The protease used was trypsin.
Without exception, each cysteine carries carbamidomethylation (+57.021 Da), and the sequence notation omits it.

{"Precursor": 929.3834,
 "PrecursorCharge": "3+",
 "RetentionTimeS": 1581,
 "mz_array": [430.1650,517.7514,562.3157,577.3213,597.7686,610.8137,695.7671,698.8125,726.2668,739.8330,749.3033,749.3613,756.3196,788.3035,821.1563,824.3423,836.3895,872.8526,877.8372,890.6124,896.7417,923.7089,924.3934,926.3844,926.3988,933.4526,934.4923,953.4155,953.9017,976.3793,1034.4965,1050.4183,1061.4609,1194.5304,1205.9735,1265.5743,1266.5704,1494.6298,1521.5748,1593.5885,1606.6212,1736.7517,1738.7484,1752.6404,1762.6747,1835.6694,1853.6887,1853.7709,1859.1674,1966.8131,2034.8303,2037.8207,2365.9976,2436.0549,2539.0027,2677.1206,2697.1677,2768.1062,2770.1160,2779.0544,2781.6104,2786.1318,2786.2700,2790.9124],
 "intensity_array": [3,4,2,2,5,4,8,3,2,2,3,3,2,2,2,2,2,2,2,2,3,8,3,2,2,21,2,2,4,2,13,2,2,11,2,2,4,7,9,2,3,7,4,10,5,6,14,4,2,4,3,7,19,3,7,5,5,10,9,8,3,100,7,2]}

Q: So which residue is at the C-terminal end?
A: Lysine (K)

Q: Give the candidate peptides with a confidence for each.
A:
  S[Phospho]PQRAEADDPQDMACTPSGDSLETK, probability 0.99

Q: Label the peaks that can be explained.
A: 517.7514 -> y10^2, 577.3213 -> y5, 597.7686 -> y11^2, 695.7671 -> b12^2, 698.8125 -> y13^2, 749.3033 -> b6, 749.3613 -> y7, 756.3196 -> y14^2, 788.3035 -> b14-NH3^2, 836.3895 -> y8, 923.7089 -> p-NH3^3, 926.3844 -> y17^2, 933.4526 -> y9, 1034.4965 -> y10, 1194.5304 -> y11, 1265.5743 -> y12, 1494.6298 -> b14-H3PO4, 1521.5748 -> b13, 1736.7517 -> y16, 1752.6404 -> b15, 1835.6694 -> b16-H2O, 1853.6887 -> b16, 1966.8131 -> y18, 2037.8207 -> y19, 2539.0027 -> b23, 2786.1318 -> p

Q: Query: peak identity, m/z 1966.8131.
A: The ion y18 accounts for m/z 1966.8131: the last 18 residues (DDPQDMACTPSGDSLETK), charge 1+.